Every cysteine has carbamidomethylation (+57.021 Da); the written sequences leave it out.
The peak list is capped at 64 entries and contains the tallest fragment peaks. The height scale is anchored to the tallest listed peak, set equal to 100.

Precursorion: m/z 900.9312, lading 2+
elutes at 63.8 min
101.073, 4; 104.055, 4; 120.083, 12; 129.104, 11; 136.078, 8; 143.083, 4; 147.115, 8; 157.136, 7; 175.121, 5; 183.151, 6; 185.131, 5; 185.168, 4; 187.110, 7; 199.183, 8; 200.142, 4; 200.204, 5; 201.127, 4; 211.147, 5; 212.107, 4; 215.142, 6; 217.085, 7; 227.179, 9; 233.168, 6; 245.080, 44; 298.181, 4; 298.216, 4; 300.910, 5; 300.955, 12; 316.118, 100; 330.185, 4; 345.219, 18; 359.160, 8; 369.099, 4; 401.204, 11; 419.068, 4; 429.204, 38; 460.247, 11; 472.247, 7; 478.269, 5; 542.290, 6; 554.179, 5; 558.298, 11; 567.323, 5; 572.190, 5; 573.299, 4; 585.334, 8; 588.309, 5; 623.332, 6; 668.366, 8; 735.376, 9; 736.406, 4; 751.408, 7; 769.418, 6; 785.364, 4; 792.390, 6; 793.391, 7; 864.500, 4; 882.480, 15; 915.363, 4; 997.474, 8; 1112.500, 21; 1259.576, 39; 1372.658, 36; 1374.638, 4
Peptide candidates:
* DEAILFDDFFQDPTK - 99%
PTMs: none
Formula: C83H117N17O28
Theoretical neutral mass: 1799.8254 Da
Matched intensity: 62%
Bond coverage: 11 of 14
Protein match: Segregation and condensation protein A (scpA, A0AAW9K0R7)
Species: Carnobacterium maltaromaticum
Observed mass: 1799.848 Da
Fragment ions:
101.073, 4 immonium Q; 104.055, 4 unassigned; 120.083, 12 immonium F; 129.104, 11 y1-H2O; 136.078, 8 unassigned; 143.083, 4 unassigned; 147.115, 8 y1; 157.136, 7 int AI-CO; 175.121, 5 unassigned; 183.151, 6 unassigned; 185.131, 5 int AI; 185.168, 4 unassigned; 187.110, 7 unassigned; 199.183, 8 int IL-CO; 200.142, 4 unassigned; 200.204, 5 unassigned; 201.127, 4 unassigned; 211.147, 5 unassigned; 212.107, 4 unassigned; 215.142, 6 unassigned; 217.085, 7 a2; 227.179, 9 int IL; 233.168, 6 unassigned; 245.080, 44 b2; 298.181, 4 unassigned; 298.216, 4 int AIL; 300.910, 5 unassigned; 300.955, 12 unassigned; 316.118, 100 b3; 330.185, 4 unassigned; 345.219, 18 y3; 359.160, 8 unassigned; 369.099, 4 unassigned; 401.204, 11 unassigned; 419.068, 4 unassigned; 429.204, 38 b4; 460.247, 11 y4; 472.247, 7 unassigned; 478.269, 5 unassigned; 542.290, 6 b5; 554.179, 5 unassigned; 558.298, 11 unassigned; 567.323, 5 unassigned; 572.190, 5 unassigned; 573.299, 4 unassigned; 585.334, 8 unassigned; 588.309, 5 y5; 623.332, 6 unassigned; 668.366, 8 unassigned; 735.376, 9 y6; 736.406, 4 unassigned; 751.408, 7 unassigned; 769.418, 6 unassigned; 785.364, 4 unassigned; 792.390, 6 unassigned; 793.391, 7 unassigned; 864.500, 4 unassigned; 882.480, 15 unassigned; 915.363, 4 unassigned; 997.474, 8 y8; 1112.500, 21 y9; 1259.576, 39 y10; 1372.658, 36 y11; 1374.638, 4 unassigned

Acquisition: The protease used was trypsin. Instrument = Q Exactive HF-X; fragmentation = HCD.